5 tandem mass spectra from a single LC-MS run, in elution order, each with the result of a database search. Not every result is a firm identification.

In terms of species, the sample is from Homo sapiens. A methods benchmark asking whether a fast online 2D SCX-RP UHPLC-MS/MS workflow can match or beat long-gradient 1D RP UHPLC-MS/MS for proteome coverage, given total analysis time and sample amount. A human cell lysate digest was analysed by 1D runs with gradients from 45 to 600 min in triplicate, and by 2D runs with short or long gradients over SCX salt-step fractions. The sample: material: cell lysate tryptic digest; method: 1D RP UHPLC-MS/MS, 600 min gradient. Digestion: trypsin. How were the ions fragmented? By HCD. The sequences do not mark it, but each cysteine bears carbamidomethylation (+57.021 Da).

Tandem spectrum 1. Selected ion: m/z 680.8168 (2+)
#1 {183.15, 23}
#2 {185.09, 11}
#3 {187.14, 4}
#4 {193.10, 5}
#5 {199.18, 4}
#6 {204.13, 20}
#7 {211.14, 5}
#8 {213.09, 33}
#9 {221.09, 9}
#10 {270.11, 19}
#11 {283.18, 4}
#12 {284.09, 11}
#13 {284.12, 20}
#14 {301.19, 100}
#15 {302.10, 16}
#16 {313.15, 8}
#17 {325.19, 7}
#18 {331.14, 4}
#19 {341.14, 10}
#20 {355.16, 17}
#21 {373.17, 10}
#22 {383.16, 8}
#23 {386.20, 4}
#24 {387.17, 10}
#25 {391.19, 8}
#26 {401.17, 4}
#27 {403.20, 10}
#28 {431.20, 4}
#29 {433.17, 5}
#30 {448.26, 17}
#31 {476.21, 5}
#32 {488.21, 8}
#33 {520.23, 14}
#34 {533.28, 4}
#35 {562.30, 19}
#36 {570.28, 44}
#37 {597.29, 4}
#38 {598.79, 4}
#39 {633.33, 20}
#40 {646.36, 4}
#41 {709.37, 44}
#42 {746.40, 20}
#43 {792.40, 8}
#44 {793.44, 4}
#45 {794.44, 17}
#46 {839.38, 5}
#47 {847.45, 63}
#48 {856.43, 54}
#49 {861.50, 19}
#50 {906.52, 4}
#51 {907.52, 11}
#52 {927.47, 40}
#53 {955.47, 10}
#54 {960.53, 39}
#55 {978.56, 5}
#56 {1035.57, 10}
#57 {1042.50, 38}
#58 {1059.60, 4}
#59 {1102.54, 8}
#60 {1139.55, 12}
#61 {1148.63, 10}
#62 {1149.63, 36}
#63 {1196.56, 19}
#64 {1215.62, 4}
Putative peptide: YGPDAFFNFPGK at M+1
Certainty: fairly high
Competing matches: -
Formula: C67H86N14O17 | Matched intensity: 52%
Peak assignments:
#1 {183.15, 23} (unknown)
#2 {185.09, 11} (internal-PD-CO)
#3 {187.14, 4} (unknown)
#4 {193.10, 5} (a2)
#5 {199.18, 4} (unknown)
#6 {204.13, 20} (y2)
#7 {211.14, 5} (unknown)
#8 {213.09, 33} (internal-PD)
#9 {221.09, 9} (b2)
#10 {270.11, 19} (internal-GPD)
#11 {283.18, 4} (y3-H2O)
#12 {284.09, 11} (unknown)
#13 {284.12, 20} (internal-PDA)
#14 {301.19, 100} (y3)
#15 {302.10, 16} (unknown)
#16 {313.15, 8} (unknown)
#17 {325.19, 7} (unknown)
#18 {331.14, 4} (unknown)
#19 {341.14, 10} (internal-GPDA)
#20 {355.16, 17} (unknown)
#21 {373.17, 10} (unknown)
#22 {383.16, 8} (unknown)
#23 {386.20, 4} (unknown)
#24 {387.17, 10} (unknown)
#25 {391.19, 8} (unknown)
#26 {401.17, 4} (unknown)
#27 {403.20, 10} (unknown)
#28 {431.20, 4} (unknown)
#29 {433.17, 5} (b4)
#30 {448.26, 17} (y4)
#31 {476.21, 5} (unknown)
#32 {488.21, 8} (unknown)
#33 {520.23, 14} (unknown)
#34 {533.28, 4} (unknown)
#35 {562.30, 19} (y5)
#36 {570.28, 44} (y10^2+)
#37 {597.29, 4} (unknown)
#38 {598.79, 4} (y11^2+)
#39 {633.33, 20} (unknown)
#40 {646.36, 4} (unknown)
#41 {709.37, 44} (y6)
#42 {746.40, 20} (unknown)
#43 {792.40, 8} (unknown)
#44 {793.44, 4} (unknown)
#45 {794.44, 17} (unknown)
#46 {839.38, 5} (unknown)
#47 {847.45, 63} (unknown)
#48 {856.43, 54} (y7)
#49 {861.50, 19} (unknown)
#50 {906.52, 4} (unknown)
#51 {907.52, 11} (unknown)
#52 {927.47, 40} (y8)
#53 {955.47, 10} (unknown)
#54 {960.53, 39} (unknown)
#55 {978.56, 5} (unknown)
#56 {1035.57, 10} (unknown)
#57 {1042.50, 38} (y9)
#58 {1059.60, 4} (unknown)
#59 {1102.54, 8} (unknown)
#60 {1139.55, 12} (y10)
#61 {1148.63, 10} (unknown)
#62 {1149.63, 36} (unknown)
#63 {1196.56, 19} (y11)
#64 {1215.62, 4} (unknown)

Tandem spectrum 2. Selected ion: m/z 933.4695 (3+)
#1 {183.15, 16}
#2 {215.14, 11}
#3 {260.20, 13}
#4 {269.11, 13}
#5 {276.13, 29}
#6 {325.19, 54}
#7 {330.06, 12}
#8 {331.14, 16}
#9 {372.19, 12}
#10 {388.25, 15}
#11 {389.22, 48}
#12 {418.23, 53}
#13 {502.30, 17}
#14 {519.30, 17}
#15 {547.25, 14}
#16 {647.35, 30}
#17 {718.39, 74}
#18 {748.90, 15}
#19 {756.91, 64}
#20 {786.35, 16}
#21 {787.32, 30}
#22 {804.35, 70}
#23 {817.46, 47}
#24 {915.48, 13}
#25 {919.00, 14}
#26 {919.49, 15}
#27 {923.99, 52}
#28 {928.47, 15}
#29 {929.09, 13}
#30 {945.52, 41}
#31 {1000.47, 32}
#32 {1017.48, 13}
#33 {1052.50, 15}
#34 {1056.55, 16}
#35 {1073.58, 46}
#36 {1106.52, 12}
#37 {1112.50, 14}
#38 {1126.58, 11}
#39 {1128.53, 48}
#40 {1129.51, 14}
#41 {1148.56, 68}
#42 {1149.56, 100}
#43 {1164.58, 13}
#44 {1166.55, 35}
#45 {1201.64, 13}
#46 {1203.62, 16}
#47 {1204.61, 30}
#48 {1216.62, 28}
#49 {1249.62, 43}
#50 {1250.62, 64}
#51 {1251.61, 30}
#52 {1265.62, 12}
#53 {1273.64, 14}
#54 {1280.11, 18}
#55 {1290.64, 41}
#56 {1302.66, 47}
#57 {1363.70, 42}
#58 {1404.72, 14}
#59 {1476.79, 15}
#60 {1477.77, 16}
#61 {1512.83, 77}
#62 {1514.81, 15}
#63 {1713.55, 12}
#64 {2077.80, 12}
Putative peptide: [Carbamyl]-NPSTNFQEPVQPLTQQQVAQMQLK at M+1
Certainty: very low
Competing matches: [Carbamyl]-NPSTN[Deamidated]FQEPVQPLTQQQVAQMQLK [very low]; [Carbamyl]-NPSTNFQ[Deamidated]EPVQPLTQQQVAQMQLK [very low]; [Carbamyl]-NPSTNFQEPVQ[Deamidated]PLTQQQVAQMQLK [very low]
Peak assignments (first sequence):
#1 {183.15, 16} (unknown)
#2 {215.14, 11} (unknown)
#3 {260.20, 13} (y2)
#4 {269.11, 13} (unknown)
#5 {276.13, 29} (unknown)
#6 {325.19, 54} (internal-PVQ)
#7 {330.06, 12} (unknown)
#8 {331.14, 16} (internal-AQM)
#9 {372.19, 12} (unknown)
#10 {388.25, 15} (y3)
#11 {389.22, 48} (unknown)
#12 {418.23, 53} (unknown)
#13 {502.30, 17} (unknown)
#14 {519.30, 17} (y4)
#15 {547.25, 14} (internal-PSTNF)
#16 {647.35, 30} (y5)
#17 {718.39, 74} (y6)
#18 {748.90, 15} (unknown)
#19 {756.91, 64} (y13^2+)
#20 {786.35, 16} (unknown)
#21 {787.32, 30} (unknown)
#22 {804.35, 70} (unknown)
#23 {817.46, 47} (y7)
#24 {915.48, 13} (unknown)
#25 {919.00, 14} (y16^2+)
#26 {919.49, 15} (unknown)
#27 {923.99, 52} (unknown)
#28 {928.47, 15} (unknown)
#29 {929.09, 13} (unknown)
#30 {945.52, 41} (y8)
#31 {1000.47, 32} (unknown)
#32 {1017.48, 13} (unknown)
#33 {1052.50, 15} (unknown)
#34 {1056.55, 16} (y9-NH3)
#35 {1073.58, 46} (y9)
#36 {1106.52, 12} (unknown)
#37 {1112.50, 14} (unknown)
#38 {1126.58, 11} (unknown)
#39 {1128.53, 48} (unknown)
#40 {1129.51, 14} (unknown)
#41 {1148.56, 68} (unknown)
#42 {1149.56, 100} (unknown)
#43 {1164.58, 13} (unknown)
#44 {1166.55, 35} (unknown)
#45 {1201.64, 13} (y10)
#46 {1203.62, 16} (unknown)
#47 {1204.61, 30} (unknown)
#48 {1216.62, 28} (unknown)
#49 {1249.62, 43} (unknown)
#50 {1250.62, 64} (unknown)
#51 {1251.61, 30} (unknown)
#52 {1265.62, 12} (unknown)
#53 {1273.64, 14} (unknown)
#54 {1280.11, 18} (unknown)
#55 {1290.64, 41} (unknown)
#56 {1302.66, 47} (y11)
#57 {1363.70, 42} (unknown)
#58 {1404.72, 14} (unknown)
#59 {1476.79, 15} (unknown)
#60 {1477.77, 16} (unknown)
#61 {1512.83, 77} (y13)
#62 {1514.81, 15} (unknown)
#63 {1713.55, 12} (unknown)
#64 {2077.80, 12} (unknown)

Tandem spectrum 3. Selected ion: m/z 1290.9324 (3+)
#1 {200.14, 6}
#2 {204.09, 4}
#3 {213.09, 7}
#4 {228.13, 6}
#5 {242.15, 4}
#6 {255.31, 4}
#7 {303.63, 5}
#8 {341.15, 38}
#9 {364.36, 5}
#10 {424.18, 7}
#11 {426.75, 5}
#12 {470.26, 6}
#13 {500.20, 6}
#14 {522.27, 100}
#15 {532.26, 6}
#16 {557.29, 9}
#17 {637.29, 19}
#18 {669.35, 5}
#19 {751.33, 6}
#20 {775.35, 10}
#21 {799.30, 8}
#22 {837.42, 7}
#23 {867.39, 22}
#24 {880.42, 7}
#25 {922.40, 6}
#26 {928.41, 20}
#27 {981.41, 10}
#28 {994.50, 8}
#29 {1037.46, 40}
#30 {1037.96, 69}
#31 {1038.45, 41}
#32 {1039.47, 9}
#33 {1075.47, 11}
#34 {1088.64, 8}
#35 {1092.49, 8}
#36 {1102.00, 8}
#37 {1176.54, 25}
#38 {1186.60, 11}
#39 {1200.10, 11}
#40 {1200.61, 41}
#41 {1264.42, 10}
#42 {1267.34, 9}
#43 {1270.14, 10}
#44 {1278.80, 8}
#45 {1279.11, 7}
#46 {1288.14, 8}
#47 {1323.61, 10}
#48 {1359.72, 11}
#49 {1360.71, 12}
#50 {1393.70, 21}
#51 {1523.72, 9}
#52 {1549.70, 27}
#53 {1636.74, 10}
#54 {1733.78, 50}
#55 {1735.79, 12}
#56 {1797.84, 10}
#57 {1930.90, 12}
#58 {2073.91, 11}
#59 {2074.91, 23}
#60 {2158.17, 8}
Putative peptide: NLELSPEGEEQESLLQPDQPSPEFTFQYDPSYR at M+1
Certainty: low
Competing matches: NLELSPEGEEQESLLQ[Deamidated]PDQPSPEFTFQYDPSYR [very low]; NLELSPEGEEQESLLQPDQ[Deamidated]PSPEFTFQYDPSYR [very low]; NLELSPEGEEQ[Deamidated]ESLLQPDQPSPEFTFQYDPSYR [very low]
Peak assignments (first sequence):
#1 {200.14, 6} (a2)
#2 {204.09, 4} (unknown)
#3 {213.09, 7} (internal-PD)
#4 {228.13, 6} (b2)
#5 {242.15, 4} (internal-LQ)
#6 {255.31, 4} (unknown)
#7 {303.63, 5} (unknown)
#8 {341.15, 38} (internal-QPD)
#9 {364.36, 5} (unknown)
#10 {424.18, 7} (unknown)
#11 {426.75, 5} (unknown)
#12 {470.26, 6} (b4)
#13 {500.20, 6} (unknown)
#14 {522.27, 100} (y4)
#15 {532.26, 6} (unknown)
#16 {557.29, 9} (b5)
#17 {637.29, 19} (y5)
#18 {669.35, 5} (unknown)
#19 {751.33, 6} (unknown)
#20 {775.35, 10} (y12^2+)
#21 {799.30, 8} (unknown)
#22 {837.42, 7} (unknown)
#23 {867.39, 22} (y14^2+)
#24 {880.42, 7} (unknown)
#25 {922.40, 6} (y15-H2O^2+)
#26 {928.41, 20} (y7)
#27 {981.41, 10} (unknown)
#28 {994.50, 8} (unknown)
#29 {1037.46, 40} (y17^2+)
#30 {1037.96, 69} (y17^2+ iso1)
#31 {1038.45, 41} (unknown)
#32 {1039.47, 9} (unknown)
#33 {1075.47, 11} (y8)
#34 {1088.64, 8} (unknown)
#35 {1092.49, 8} (y18-H2O^2+)
#36 {1102.00, 8} (unknown)
#37 {1176.54, 25} (y9)
#38 {1186.60, 11} (unknown)
#39 {1200.10, 11} (unknown)
#40 {1200.61, 41} (unknown)
#41 {1264.42, 10} (unknown)
#42 {1267.34, 9} (unknown)
#43 {1270.14, 10} (unknown)
#44 {1278.80, 8} (unknown)
#45 {1279.11, 7} (unknown)
#46 {1288.14, 8} (unknown)
#47 {1323.61, 10} (y10)
#48 {1359.72, 11} (unknown)
#49 {1360.71, 12} (unknown)
#50 {1393.70, 21} (unknown)
#51 {1523.72, 9} (unknown)
#52 {1549.70, 27} (y12)
#53 {1636.74, 10} (y13)
#54 {1733.78, 50} (y14)
#55 {1735.79, 12} (unknown)
#56 {1797.84, 10} (unknown)
#57 {1930.90, 12} (unknown)
#58 {2073.91, 11} (y17)
#59 {2074.91, 23} (y17 iso1)
#60 {2158.17, 8} (unknown)

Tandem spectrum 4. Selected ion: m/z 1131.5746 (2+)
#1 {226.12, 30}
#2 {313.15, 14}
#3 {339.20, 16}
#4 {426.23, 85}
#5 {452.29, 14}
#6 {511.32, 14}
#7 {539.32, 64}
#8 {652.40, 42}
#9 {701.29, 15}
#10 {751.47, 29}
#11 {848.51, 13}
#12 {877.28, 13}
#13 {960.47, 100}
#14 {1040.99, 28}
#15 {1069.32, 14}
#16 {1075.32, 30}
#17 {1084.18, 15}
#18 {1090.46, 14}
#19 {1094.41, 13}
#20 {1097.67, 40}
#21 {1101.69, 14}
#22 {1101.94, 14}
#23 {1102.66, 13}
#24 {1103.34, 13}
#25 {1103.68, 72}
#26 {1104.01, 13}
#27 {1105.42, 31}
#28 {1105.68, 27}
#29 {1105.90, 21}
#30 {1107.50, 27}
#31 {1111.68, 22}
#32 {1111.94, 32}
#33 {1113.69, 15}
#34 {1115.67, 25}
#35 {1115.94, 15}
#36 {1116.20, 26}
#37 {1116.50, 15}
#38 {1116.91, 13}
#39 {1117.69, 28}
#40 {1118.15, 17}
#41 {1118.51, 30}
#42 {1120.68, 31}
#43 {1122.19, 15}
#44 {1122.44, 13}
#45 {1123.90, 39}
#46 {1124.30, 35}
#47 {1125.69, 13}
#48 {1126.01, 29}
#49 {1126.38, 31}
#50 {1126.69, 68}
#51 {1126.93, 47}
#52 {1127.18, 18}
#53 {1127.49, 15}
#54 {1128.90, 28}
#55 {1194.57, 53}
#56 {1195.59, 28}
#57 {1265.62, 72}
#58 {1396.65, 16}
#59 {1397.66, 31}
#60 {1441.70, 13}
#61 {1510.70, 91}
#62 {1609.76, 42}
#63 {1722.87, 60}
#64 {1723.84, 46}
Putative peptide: SPQLILVNMASFPECTAAAIK at M+1
Certainty: fairly high
Competing matches: -
Formula: C100H165N25O30S2 | Matched intensity: 39%
Peak assignments:
#1 {226.12, 30} (unknown)
#2 {313.15, 14} (b3)
#3 {339.20, 16} (internal-PQL)
#4 {426.23, 85} (b4)
#5 {452.29, 14} (internal-PQLI)
#6 {511.32, 14} (a5)
#7 {539.32, 64} (b5)
#8 {652.40, 42} (b6)
#9 {701.29, 15} (unknown)
#10 {751.47, 29} (b7)
#11 {848.51, 13} (unknown)
#12 {877.28, 13} (unknown)
#13 {960.47, 100} (y9)
#14 {1040.99, 28} (unknown)
#15 {1069.32, 14} (unknown)
#16 {1075.32, 30} (unknown)
#17 {1084.18, 15} (unknown)
#18 {1090.46, 14} (unknown)
#19 {1094.41, 13} (unknown)
#20 {1097.67, 40} (unknown)
#21 {1101.69, 14} (unknown)
#22 {1101.94, 14} (unknown)
#23 {1102.66, 13} (unknown)
#24 {1103.34, 13} (unknown)
#25 {1103.68, 72} (unknown)
#26 {1104.01, 13} (unknown)
#27 {1105.42, 31} (unknown)
#28 {1105.68, 27} (unknown)
#29 {1105.90, 21} (unknown)
#30 {1107.50, 27} (unknown)
#31 {1111.68, 22} (unknown)
#32 {1111.94, 32} (unknown)
#33 {1113.69, 15} (unknown)
#34 {1115.67, 25} (unknown)
#35 {1115.94, 15} (unknown)
#36 {1116.20, 26} (unknown)
#37 {1116.50, 15} (unknown)
#38 {1116.91, 13} (unknown)
#39 {1117.69, 28} (unknown)
#40 {1118.15, 17} (unknown)
#41 {1118.51, 30} (unknown)
#42 {1120.68, 31} (unknown)
#43 {1122.19, 15} (unknown)
#44 {1122.44, 13} (unknown)
#45 {1123.90, 39} (unknown)
#46 {1124.30, 35} (unknown)
#47 {1125.69, 13} (unknown)
#48 {1126.01, 29} (unknown)
#49 {1126.38, 31} (unknown)
#50 {1126.69, 68} (unknown)
#51 {1126.93, 47} (unknown)
#52 {1127.18, 18} (unknown)
#53 {1127.49, 15} (unknown)
#54 {1128.90, 28} (unknown)
#55 {1194.57, 53} (y11)
#56 {1195.59, 28} (unknown)
#57 {1265.62, 72} (y12)
#58 {1396.65, 16} (y13)
#59 {1397.66, 31} (y13 iso1)
#60 {1441.70, 13} (unknown)
#61 {1510.70, 91} (y14)
#62 {1609.76, 42} (y15)
#63 {1722.87, 60} (y16)
#64 {1723.84, 46} (unknown)

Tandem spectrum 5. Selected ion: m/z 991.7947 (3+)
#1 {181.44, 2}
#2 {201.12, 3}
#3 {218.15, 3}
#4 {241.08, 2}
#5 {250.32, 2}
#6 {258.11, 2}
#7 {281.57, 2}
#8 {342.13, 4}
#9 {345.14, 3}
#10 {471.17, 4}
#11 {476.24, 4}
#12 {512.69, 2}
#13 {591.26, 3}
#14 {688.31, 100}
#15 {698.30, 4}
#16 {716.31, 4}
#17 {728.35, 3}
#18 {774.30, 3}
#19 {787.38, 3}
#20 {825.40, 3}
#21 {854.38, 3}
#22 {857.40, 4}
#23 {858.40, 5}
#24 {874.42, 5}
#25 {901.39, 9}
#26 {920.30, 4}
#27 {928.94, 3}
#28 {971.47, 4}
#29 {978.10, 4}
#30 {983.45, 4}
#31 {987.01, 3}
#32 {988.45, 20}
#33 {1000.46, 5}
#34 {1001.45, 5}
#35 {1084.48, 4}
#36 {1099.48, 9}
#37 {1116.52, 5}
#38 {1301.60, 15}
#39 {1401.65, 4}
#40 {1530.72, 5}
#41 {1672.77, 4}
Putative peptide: QEEESLGQVTDQVEVNAQNSVPDEEAK at M+1
Certainty: medium
Competing matches: QEEESLGQVTDQ[Deamidated]VEVNAQNSVPDEEAK [very low]
Peak assignments (first sequence):
#1 {181.44, 2} (unknown)
#2 {201.12, 3} (y2-NH3)
#3 {218.15, 3} (y2)
#4 {241.08, 2} (b2-NH3)
#5 {250.32, 2} (unknown)
#6 {258.11, 2} (b2)
#7 {281.57, 2} (unknown)
#8 {342.13, 4} (internal-PDE)
#9 {345.14, 3} (internal-TDQ)
#10 {471.17, 4} (internal-PDEE)
#11 {476.24, 4} (y4)
#12 {512.69, 2} (unknown)
#13 {591.26, 3} (y5)
#14 {688.31, 100} (y6)
#15 {698.30, 4} (b6-H2O)
#16 {716.31, 4} (b6)
#17 {728.35, 3} (unknown)
#18 {774.30, 3} (unknown)
#19 {787.38, 3} (y7)
#20 {825.40, 3} (unknown)
#21 {854.38, 3} (unknown)
#22 {857.40, 4} (y8-NH3)
#23 {858.40, 5} (y8-NH3 iso1)
#24 {874.42, 5} (y8)
#25 {901.39, 9} (b8)
#26 {920.30, 4} (unknown)
#27 {928.94, 3} (unknown)
#28 {971.47, 4} (unknown)
#29 {978.10, 4} (unknown)
#30 {983.45, 4} (unknown)
#31 {987.01, 3} (unknown)
#32 {988.45, 20} (y9)
#33 {1000.46, 5} (b9)
#34 {1001.45, 5} (unknown)
#35 {1084.48, 4} (b10-NH3)
#36 {1099.48, 9} (y10-NH3)
#37 {1116.52, 5} (y10)
#38 {1301.60, 15} (y12)
#39 {1401.65, 4} (unknown)
#40 {1530.72, 5} (unknown)
#41 {1672.77, 4} (unknown)